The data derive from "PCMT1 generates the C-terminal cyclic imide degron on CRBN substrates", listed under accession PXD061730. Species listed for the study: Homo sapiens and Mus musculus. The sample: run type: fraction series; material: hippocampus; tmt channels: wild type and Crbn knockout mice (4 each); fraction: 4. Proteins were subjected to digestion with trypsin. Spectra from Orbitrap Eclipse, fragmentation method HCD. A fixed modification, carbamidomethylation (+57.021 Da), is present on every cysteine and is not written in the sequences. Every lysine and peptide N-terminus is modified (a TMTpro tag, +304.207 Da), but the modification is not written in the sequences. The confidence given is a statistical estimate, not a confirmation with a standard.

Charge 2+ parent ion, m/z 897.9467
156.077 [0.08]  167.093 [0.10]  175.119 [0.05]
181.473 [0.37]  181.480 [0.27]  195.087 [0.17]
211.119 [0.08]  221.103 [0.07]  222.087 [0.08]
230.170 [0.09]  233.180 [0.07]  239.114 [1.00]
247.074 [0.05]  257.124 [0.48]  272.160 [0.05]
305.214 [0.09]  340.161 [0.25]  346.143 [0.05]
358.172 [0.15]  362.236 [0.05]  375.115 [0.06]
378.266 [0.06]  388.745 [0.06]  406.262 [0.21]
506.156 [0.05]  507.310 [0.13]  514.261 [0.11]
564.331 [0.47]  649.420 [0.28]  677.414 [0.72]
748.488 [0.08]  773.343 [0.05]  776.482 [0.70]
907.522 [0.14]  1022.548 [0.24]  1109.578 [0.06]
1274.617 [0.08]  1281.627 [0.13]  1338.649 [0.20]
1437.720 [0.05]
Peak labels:
257.124 → y2
358.172 → y3
514.261 → y5
773.343 → y8
406.262 → b1
507.310 → b2
564.331 → b3
677.414 → b4
776.482 → b5
907.522 → b6
1022.548 → b7
1109.578 → b8
1281.627 → b10
1338.649 → b11
1437.720 → b12
239.114 → y2-H2O
340.161 → y3-H2O
378.266 → a1
649.420 → a4
748.488 → a5
247.074 → int(MD)
272.160 → int(TGI)
346.143 → int(VMD)
375.115 → int(DSGD)
305.214 → intact tag
Possible sequences:
* TTGIVMDSGDGVTHT [99%]
Formula: C68[13C]7H124N18[15N]2O28S
Precursor error: -0.1 ppm
Share of listed intensity explained: 78%
Bond coverage: 12 of 14
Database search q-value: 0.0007
Cleavage: one end was not made by the enzyme
Stretches of unproven order: G9-D10, H14-T15